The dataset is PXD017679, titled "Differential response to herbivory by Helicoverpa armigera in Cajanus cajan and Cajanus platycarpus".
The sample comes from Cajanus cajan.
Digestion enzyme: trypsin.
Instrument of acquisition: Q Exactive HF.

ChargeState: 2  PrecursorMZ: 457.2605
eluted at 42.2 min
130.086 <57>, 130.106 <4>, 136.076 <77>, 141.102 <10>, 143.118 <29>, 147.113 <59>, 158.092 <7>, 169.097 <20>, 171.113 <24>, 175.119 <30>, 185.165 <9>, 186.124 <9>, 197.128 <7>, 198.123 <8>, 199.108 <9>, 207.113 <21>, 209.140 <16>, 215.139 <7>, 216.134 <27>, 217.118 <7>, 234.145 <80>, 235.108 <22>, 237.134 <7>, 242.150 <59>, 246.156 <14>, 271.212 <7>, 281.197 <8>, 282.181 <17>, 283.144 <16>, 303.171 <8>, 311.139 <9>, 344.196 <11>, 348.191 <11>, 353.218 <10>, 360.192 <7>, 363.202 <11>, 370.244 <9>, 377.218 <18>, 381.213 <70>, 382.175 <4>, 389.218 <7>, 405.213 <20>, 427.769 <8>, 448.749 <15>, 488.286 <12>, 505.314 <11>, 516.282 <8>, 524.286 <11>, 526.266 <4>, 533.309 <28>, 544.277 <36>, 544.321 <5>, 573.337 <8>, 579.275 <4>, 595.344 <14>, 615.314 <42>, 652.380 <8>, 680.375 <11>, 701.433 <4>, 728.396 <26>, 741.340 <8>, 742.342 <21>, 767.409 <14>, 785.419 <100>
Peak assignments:
- 147.113: y1 +K
- 234.145: y2 +S
- 381.213: y3 +F
- 544.277: y4 +Y
- 615.314: y5 +A
- 728.396: y6 +L
- 785.419: y7 +G
- 186.124: b2 +KG
- 370.244: b4 +LA
- 533.309: b5 +Y
- 680.375: b6 +F
- 767.409: b7 +S
- 130.086: y1-NH3
- 216.134: y2-H2O
- 217.118: y2-NH3
- 363.202: y3-H2O
- 526.266: y4-H2O
- 169.097: b2-NH3
- 281.197: b3-H2O
- 282.181: b3-NH3
- 353.218: b4-NH3
- 516.282: b5-NH3
- 271.212: a3
- 505.314: a5
- 652.380: a6
- 448.749: precursor-NH3++
- 143.118: internal GL-CO
- 171.113: internal GL
- 207.113: internal AY-CO
- 235.108: internal AY
- 242.150: internal GLA
- 283.144: internal YF-CO
- 311.139: internal YF
- 348.191: internal LAY
- 382.175: internal AYF
- 405.213: internal GLAY
- 136.076: imm Y
Candidate: KGLAYFSK
Confidence: confident
Modifications: none
Molecular formula: C44H68N10O11
Calculated mass: 912.5069 Da
Bond coverage: 7 of 7
Precursor neutral mass: 912.506 Da
Residues whose order the peaks leave open: none